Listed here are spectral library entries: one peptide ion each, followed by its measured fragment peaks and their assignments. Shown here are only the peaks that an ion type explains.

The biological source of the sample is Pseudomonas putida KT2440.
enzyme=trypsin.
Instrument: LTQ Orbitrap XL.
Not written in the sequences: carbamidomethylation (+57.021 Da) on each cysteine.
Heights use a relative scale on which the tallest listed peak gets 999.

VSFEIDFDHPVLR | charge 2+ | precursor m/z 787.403
120.0805/671 "imm. F"
175.1180/267 "y1"
277.1176/317 "int(FE)"
316.1635/285 "b3-H2O"
364.1484/174 "int(SFE)"
463.2189/219 "b4"
484.3228/612 "y4"
556.3018/102 "y9++"
621.3839/764 "y5"
694.3563/195 "y11++"
736.4074/155 "y6"
737.8686/169 "y12++"
883.4707/273 "y7"
998.5054/999 "y8"
1111.5825/466 "y9"
1240.6188/177 "y10"
Confidence: 99%